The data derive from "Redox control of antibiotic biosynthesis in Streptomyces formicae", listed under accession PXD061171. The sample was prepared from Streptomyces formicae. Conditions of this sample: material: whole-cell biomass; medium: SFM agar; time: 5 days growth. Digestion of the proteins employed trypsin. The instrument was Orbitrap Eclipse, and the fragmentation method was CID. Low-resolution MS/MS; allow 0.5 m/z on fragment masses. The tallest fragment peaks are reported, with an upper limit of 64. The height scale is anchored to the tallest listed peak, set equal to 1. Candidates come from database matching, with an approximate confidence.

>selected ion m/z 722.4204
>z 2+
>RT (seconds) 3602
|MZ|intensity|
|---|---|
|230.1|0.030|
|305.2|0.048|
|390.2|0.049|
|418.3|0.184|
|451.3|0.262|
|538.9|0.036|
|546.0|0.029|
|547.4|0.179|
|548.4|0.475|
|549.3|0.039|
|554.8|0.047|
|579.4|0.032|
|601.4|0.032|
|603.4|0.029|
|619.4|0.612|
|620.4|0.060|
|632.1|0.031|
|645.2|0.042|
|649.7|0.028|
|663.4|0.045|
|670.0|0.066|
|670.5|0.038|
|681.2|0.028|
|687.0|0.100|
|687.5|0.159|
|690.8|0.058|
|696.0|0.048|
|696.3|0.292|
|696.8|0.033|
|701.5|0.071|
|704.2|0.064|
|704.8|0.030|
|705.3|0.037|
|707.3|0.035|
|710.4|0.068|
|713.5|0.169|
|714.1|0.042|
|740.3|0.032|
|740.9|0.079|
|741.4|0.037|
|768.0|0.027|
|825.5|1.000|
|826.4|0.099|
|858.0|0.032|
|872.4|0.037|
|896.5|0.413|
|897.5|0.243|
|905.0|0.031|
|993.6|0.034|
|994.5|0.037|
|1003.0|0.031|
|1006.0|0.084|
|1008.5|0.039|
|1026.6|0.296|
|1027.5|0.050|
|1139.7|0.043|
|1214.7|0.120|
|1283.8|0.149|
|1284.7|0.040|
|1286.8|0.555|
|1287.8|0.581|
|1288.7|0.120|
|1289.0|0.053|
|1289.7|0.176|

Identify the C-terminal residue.
It is lysine (K).

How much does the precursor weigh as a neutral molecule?
A neutral mass of 1442.826 Da follows from (m/z − 1.00728) × 2.

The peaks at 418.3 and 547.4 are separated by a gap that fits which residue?
Measured gap 129.1 versus residue mass 129.0: a match to glutamate (E).

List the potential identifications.
(tmtpro)-IEYDAPK(tmtpro)
Assignment confidence: 99%

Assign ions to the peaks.
- 451.3: y1
- 548.4: y2
- 619.4: y3
- 897.5: y5
- 1026.6: y6
- 418.3: b1
- 547.4: b2
- 710.4: b3
- 825.5: b4
- 896.5: b5
- 993.6: b6
- 601.4: y3-H2O
- 1008.5: y6-H2O
- 390.2: a1
- 713.5: parent-H2O 2+
- 549.3: y2 isotope
- 620.4: y3 isotope
- 826.4: b4 isotope
- 1027.5: y6 isotope

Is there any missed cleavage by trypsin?
No, none.

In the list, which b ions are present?
b1, b2, b3, b4, b5 and b6.